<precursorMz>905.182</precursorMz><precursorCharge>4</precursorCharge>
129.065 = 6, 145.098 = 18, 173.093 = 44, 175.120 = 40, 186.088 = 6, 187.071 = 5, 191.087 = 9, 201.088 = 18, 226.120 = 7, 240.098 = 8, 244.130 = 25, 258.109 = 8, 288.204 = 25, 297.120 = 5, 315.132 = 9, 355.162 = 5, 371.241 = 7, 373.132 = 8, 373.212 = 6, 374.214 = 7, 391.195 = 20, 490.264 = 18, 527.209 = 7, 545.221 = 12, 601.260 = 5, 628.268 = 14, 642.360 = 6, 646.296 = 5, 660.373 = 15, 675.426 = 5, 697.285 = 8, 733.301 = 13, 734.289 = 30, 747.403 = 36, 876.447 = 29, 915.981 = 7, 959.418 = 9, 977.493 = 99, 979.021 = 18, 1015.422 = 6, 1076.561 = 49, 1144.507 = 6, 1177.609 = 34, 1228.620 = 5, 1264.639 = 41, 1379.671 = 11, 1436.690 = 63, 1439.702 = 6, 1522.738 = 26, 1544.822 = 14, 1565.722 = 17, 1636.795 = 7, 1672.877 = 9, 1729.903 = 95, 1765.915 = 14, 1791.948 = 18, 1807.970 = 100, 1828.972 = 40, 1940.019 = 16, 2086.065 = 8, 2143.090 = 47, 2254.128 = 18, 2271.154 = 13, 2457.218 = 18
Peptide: QQGGQHDPQGQGEQGEQVGQTAQFEAVRPEQLR
Certainty: 90%
Other candidates: nothing close
PTMs: none
Molecular formula: C149H233N51O55
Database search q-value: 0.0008
Species: Streptomyces rimosus
Neutral mass: 3616.699 Da
Stretches of unproven order: Q1-Q11, G12-E13, T21-R28, P29-Q31
Assigned peaks: 175.120 = y1 +R | 288.204 = y2 +L | 642.360 = y5 +PEQ | 1544.822 = y13 | 1672.877 = y14 +Q | 1729.903 = y15 +G | 1828.972 = y16 +V | 979.021 = y17²⁺ +Q | 2086.065 = y18 +E | 2143.090 = y19 +G | 2271.154 = y20 +Q | 2457.218 = y22 +GE | 1940.019 = y17-NH3 | 2254.128 = y20-NH3 | 240.098 = b2-NH3 | 297.120 = b3-NH3 | 733.301 = b7-H2O | 734.289 = b7-NH3 | 601.260 = b12-NH3²⁺ | 315.132 = int(QGE) | 355.162 = int(PEQ)

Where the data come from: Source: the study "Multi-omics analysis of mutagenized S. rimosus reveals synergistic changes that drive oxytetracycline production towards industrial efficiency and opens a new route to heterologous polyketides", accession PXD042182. Species of origin: Streptomyces rimosus subsp. rimosus. Sample details: material: cells. Protease: trypsin. Data acquired on Q Exactive HF. Charge deconvolution was applied to those fragments whose charge was readable.